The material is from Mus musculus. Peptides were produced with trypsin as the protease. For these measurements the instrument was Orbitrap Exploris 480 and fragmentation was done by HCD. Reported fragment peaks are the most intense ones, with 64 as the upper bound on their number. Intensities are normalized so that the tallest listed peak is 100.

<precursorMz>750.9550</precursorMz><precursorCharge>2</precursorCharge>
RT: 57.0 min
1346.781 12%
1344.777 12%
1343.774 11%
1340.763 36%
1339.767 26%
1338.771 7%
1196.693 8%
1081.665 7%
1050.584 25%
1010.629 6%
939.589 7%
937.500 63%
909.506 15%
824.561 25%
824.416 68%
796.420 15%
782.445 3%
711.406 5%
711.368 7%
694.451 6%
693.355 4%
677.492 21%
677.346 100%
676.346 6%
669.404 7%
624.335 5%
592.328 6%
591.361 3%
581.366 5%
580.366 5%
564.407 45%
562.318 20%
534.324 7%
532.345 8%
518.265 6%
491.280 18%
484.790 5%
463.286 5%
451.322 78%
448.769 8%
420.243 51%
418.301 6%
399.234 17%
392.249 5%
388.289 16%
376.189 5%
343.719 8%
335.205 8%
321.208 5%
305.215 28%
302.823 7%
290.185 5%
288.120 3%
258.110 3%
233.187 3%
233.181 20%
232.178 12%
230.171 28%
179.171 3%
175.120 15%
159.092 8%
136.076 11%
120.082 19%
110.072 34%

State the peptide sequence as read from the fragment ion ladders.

In neutral form, the 2+ precursor at m/z 750.9550 has a mass of 1499.895 Da.

y ions in order from the C-terminus, measured from water plus a proton (19.018):
y1 451.322: +432.304 = K(+304.21)
y2 564.407: +113.085 = L/I
y3 677.492: +113.085 = L/I
y4 824.561: +147.069 = F
y5 939.589: +115.028 = D
y6 1010.629: +71.040 = A
y7 1081.665: +71.036 = A
What remains between the final y ion and the whole peptide (MH+)? 419.24 = D with the terminal +304.21

Start at 1.007 (a proton) and follow the b series from the N-terminus:
b1 420.243: +419.236 = D with the terminal +304.21
b2 491.280: +71.037 = A
b3 562.318: +71.038 = A
b4 677.346: +115.028 = D
b5 824.416: +147.070 = F
b6 937.500: +113.084 = L/I
b7 1050.584: +113.084 = L/I
Delta (MH+ - H2O - last b): 432.31 = K(+304.21)

The peptide comes out as (tmtpro)-DAADFLLK(tmtpro), calculated mass 1499.884 Da. These steps cannot tell L from I.

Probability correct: 99%
Peak assignments:
* 677.35 = b4
* 451.32 = y1
* 824.42 = b5
* 937.50 = b6
* 420.24 = b1
* 564.41 = y2
* 305.22 = tag ion
* 824.56 = y4
* 1050.58 = b7
* 677.49 = y3
* 562.32 = b3
* 120.08 = imm. F
* 491.28 = b2
* 796.42 = a5
* 909.51 = a6
* 1081.67 = y7
* 939.59 = y5
* 534.32 = a3
* 1010.63 = y6
* 463.29 = a2
* 392.25 = a1
* 376.19 = int. DFL
* 258.11 = int. AAD